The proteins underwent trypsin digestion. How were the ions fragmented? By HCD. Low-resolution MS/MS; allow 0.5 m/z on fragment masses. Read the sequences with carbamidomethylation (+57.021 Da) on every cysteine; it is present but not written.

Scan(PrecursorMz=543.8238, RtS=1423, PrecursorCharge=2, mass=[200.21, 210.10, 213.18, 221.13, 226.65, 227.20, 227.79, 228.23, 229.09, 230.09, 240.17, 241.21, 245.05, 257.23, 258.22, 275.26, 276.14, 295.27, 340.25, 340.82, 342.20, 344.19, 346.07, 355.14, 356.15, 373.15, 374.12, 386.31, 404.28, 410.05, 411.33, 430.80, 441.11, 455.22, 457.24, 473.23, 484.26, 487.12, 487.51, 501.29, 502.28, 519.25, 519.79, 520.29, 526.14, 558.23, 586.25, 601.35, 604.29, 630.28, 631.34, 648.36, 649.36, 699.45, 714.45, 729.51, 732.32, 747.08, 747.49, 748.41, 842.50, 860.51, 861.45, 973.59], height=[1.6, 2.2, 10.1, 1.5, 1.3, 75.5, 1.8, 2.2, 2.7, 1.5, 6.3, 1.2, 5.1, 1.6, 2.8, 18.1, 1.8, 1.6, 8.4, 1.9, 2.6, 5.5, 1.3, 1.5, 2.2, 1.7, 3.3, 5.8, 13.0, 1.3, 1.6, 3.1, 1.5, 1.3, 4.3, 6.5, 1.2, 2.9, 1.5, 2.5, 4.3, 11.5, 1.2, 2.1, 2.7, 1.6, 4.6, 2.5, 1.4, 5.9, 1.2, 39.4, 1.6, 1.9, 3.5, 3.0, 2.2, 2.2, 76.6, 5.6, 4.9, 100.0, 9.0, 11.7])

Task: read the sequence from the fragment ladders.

Taking the precursor at m/z 543.8238 with its charge of 2+, we get a neutral mass of 1085.633 Da.

y series | from C-terminus | start H2O + H+ (19.018):
y2 275.26: +256.24 = a gap consistent with K/Q + K/Q
y3 404.28: +129.02 = E
y4 519.25: +114.97 = D
y5 648.36: +129.11 = E
y6 747.49: +99.13 = V
y7 860.51: +113.02 = L/I
y8 973.59: +113.08 = L/I
Step from the last y ion to MH+: 113.05 = L/I

Stepping through the b ions from the N-terminus, beginning from a proton (1.007):
b2 227.20: +226.19 = a gap, perhaps E + P, or L/I + L/I
b3 340.25: +113.05 = L/I

What the steps support is LLLVEDE[256.24]; they leave the rest open. L is written for L/I.

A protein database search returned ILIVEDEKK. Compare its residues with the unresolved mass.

Gap 256.24 -> KK (256.190)
Total: 1085.633 Da calculated, 1085.633 Da from the precursor.

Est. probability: 99%
Peak assignments: [(275.26, "y2"), (404.28, "y3"), (519.25, "y4"), (648.36, "y5"), (747.49, "y6"), (860.51, "y7"), (430.80, "y7++"), (973.59, "y8"), (227.20, "b2"), (340.25, "b3"), (258.22, "y2-NH3"), (386.31, "y3-H2O"), (501.29, "y4-H2O"), (502.28, "y4-NH3"), (630.28, "y5-H2O"), (729.51, "y6-H2O"), (842.50, "y7-H2O"), (649.36, "y5 M+1"), (748.41, "y6 M+1"), (861.45, "y7 M+1")]